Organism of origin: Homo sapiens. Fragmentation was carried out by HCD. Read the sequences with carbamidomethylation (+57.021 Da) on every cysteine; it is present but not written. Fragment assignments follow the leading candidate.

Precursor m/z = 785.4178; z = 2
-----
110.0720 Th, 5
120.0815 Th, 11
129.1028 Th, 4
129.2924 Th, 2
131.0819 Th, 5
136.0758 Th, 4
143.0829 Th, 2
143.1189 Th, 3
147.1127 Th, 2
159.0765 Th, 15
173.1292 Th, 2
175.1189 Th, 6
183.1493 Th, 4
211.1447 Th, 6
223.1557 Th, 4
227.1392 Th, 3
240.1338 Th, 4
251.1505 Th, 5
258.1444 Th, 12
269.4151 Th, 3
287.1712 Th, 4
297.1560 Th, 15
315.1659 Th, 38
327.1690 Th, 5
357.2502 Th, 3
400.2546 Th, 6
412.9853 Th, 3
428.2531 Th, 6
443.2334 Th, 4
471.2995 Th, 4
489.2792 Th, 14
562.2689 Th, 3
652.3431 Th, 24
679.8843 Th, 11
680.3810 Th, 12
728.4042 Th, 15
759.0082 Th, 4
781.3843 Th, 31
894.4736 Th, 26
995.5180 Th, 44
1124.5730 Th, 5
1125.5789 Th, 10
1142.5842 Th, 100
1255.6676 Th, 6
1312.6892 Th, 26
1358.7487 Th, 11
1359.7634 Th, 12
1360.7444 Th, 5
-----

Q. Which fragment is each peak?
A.
175.1189	y_1 +R
489.2792	y_4 +SVQ
652.3431	y_5 +Y
781.3843	y_6 +E
894.4736	y_7 +L
995.5180	y_8 +T
1142.5842	y_9 +F
1255.6676	y_10 +I
1312.6892	y_11 +G
159.0765	b_2 +SA
258.1444	b_3 +V
315.1659	b_4 +G
428.2531	b_5 +I
1124.5730	y_9-18
240.1338	b_3-18
297.1560	b_4-18
131.0819	a_2
287.1712	a_4
400.2546	a_5
120.0815	imm. F
136.0758	imm. Y

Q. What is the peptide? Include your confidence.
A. SAVGIFTLEYSVQR, probability 0.99

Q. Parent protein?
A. Rho GTPase-activating protein 36 (ARHGAP36, Q6ZRI8), residues 252 to 265.